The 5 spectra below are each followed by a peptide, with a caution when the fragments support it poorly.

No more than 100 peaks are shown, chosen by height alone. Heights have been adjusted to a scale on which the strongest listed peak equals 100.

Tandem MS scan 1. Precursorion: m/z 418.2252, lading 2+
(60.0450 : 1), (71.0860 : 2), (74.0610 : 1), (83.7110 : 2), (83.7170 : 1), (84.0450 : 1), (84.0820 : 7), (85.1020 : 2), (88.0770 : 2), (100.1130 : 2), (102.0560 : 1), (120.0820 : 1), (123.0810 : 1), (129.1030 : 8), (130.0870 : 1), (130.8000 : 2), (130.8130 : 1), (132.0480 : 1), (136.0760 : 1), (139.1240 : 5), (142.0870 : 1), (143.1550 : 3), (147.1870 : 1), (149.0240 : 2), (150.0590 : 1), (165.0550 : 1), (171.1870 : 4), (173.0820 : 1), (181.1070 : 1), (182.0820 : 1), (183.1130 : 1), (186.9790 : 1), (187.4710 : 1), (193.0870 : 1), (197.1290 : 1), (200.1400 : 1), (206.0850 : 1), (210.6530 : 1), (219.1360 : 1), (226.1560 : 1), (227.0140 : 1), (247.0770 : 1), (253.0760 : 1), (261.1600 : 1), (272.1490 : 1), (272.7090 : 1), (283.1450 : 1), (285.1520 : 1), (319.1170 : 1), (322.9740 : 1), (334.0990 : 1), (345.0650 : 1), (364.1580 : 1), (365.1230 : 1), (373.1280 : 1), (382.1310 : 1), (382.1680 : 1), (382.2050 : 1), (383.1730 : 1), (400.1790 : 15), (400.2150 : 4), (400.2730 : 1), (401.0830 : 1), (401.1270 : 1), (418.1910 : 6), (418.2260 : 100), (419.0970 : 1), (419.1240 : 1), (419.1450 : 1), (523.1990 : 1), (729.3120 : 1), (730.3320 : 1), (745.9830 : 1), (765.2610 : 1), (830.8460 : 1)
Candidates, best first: no reliable match

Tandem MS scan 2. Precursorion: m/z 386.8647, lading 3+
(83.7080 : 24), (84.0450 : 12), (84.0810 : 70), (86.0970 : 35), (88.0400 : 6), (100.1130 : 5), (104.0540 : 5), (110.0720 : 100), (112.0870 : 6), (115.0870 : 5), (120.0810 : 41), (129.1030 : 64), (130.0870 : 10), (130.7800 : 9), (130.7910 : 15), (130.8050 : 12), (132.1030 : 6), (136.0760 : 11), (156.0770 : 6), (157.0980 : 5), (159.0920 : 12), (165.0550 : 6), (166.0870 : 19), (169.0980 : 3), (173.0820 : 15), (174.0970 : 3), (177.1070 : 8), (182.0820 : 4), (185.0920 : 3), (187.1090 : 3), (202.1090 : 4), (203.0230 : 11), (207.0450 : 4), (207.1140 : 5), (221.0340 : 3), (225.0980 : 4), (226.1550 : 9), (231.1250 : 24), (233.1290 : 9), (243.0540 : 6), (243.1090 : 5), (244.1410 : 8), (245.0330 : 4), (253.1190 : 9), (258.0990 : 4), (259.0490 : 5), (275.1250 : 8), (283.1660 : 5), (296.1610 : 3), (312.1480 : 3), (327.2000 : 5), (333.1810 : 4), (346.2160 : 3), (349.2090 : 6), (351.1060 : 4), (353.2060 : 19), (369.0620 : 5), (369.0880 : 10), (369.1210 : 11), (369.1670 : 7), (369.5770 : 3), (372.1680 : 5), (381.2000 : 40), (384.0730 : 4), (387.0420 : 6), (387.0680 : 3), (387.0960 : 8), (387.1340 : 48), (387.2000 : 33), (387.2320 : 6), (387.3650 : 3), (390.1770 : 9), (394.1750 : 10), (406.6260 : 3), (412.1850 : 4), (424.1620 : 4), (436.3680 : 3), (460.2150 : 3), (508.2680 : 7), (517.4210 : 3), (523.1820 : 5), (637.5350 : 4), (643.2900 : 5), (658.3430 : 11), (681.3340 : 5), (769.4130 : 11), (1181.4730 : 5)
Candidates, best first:
  RSHPYKHSF, probability 95%
Modified residues: none; Molecular formula: C53H75N17O13; Explained intensity: 36%; Order taken from the database: R1-S2, Y5-K6
What each peak is: {"110.0720": "imm(H)", "84.0810": "imm(K-NH3)", "120.0810": "imm(F)", "381.2000": "b(3)", "166.0870": "y(1)", "353.2060": "a(3)", "769.4130": "b(6)", "136.0760": "imm(Y)", "390.1770": "y(3)", "253.1190": "y(2)", "244.1410": "b(2)", "112.0870": "imm(R-NH3)", "372.1680": "y(3)-H2O", "681.3340": "y(5)"}

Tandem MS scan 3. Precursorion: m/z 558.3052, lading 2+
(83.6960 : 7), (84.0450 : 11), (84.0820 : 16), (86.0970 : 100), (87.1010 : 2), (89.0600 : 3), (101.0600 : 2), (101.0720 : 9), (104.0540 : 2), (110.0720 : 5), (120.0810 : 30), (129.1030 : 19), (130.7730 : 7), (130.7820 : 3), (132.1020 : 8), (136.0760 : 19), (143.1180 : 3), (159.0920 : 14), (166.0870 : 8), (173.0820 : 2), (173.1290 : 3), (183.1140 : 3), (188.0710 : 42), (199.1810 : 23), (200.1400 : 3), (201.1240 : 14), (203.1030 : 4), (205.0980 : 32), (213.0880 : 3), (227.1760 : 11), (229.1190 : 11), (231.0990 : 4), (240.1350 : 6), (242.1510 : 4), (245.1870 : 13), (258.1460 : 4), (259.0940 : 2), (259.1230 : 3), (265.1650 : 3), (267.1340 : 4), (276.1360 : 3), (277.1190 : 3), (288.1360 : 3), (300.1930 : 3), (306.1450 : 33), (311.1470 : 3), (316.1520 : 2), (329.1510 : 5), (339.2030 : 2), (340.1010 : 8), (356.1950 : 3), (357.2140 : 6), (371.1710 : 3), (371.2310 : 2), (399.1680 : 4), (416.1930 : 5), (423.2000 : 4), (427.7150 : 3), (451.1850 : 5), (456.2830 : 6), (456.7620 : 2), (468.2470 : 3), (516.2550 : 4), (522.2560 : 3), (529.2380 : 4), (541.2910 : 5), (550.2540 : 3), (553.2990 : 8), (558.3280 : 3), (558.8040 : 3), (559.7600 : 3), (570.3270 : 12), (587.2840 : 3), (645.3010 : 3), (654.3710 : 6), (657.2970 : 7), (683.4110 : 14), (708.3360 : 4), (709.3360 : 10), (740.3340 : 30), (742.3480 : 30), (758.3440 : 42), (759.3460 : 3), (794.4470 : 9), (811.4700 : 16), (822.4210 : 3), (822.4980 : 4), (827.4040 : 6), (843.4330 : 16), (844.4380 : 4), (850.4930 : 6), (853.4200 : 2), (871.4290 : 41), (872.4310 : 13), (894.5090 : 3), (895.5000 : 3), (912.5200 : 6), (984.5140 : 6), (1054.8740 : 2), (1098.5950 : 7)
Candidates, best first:
  REQDQTLLL, probability 95%
Modified residues: none; Molecular formula: C47H82N14O17; Explained intensity: 36%; Order taken from the database: R1-D4
What each peak is: {"86.0970": "imm(L/I)", "758.3440": "b(6)", "871.4290": "b(7)", "740.3340": "b(6)-H2O", "843.4330": "a(7)", "245.1870": "y(2)", "872.4310": "b(7) iso1", "227.1760": "y(2)-H2O", "84.0450": "imm(E-H2O)", "101.0720": "imm(Q)", "132.1020": "y(1)", "657.2970": "b(5)", "984.5140": "b(8)", "456.2830": "int QTLL", "329.1510": "b(5)++", "529.2380": "b(4)", "844.4380": "a(7) iso1", "759.3460": "b(6) iso1", "87.1010": "imm(L/I) iso1", "853.4200": "b(7)-H2O"}

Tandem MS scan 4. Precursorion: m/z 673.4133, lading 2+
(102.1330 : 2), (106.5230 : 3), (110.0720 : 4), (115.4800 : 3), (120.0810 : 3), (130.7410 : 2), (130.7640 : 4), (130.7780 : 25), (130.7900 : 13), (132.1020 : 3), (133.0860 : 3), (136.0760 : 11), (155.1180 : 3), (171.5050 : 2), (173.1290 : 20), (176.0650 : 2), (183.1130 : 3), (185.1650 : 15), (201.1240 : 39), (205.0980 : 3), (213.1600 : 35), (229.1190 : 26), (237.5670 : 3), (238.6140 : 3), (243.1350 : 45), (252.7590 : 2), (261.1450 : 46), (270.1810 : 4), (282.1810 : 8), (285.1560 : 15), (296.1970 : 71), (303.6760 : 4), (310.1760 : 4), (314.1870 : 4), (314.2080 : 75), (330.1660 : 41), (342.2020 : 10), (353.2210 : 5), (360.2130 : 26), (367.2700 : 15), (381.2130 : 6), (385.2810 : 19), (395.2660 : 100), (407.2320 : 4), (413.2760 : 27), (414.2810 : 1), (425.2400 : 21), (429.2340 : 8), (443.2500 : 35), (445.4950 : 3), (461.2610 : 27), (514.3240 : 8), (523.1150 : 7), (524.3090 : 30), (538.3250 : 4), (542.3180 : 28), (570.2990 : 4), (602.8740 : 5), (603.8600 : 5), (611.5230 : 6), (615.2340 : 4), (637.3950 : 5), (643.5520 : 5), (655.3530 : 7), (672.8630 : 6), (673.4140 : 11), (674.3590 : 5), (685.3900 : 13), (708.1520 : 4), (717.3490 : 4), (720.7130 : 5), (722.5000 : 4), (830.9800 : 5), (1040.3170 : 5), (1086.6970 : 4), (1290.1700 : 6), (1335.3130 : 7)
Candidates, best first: no reliable match

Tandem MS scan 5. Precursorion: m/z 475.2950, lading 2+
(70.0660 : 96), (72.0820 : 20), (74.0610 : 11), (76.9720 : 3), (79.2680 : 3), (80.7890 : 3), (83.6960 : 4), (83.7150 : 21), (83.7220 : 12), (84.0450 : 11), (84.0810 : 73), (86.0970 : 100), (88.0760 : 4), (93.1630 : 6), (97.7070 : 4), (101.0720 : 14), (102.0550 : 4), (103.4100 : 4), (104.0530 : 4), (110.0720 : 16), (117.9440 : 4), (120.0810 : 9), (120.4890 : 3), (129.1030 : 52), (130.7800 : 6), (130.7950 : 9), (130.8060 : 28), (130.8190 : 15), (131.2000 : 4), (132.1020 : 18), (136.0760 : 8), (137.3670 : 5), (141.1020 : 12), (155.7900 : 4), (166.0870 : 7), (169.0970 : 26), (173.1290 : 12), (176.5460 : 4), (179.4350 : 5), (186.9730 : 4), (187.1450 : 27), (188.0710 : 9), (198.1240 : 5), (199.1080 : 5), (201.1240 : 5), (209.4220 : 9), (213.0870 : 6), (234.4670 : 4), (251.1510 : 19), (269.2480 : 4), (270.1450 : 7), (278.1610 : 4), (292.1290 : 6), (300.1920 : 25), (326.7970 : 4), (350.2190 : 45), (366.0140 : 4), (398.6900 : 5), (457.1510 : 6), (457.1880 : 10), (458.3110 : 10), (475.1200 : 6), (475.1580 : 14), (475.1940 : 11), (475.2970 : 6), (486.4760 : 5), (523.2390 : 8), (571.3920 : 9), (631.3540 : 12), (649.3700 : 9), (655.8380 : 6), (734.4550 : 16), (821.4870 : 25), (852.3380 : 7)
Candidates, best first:
  KSYLAVRL, probability 95%
Modified residues: none; Molecular formula: C44H76N12O11; Explained intensity: 30%; Order taken from the database: A5-R7
What each peak is: {"86.0970": "imm(L/I)", "84.0810": "imm(K-NH3)", "821.4870": "y(7)", "72.0820": "imm(V)", "132.1020": "y(1)", "734.4550": "y(6)", "458.3110": "y(4)", "571.3920": "y(5)", "136.0760": "imm(Y)", "475.2970": "p++", "199.1080": "b(2)-NH3", "198.1240": "b(2)-H2O"}

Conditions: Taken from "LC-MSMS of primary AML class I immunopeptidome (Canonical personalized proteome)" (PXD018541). This sample is of Homo sapiens origin. Prep note: protease digestion skipped. The instrument in this experiment was Q Exactive HF.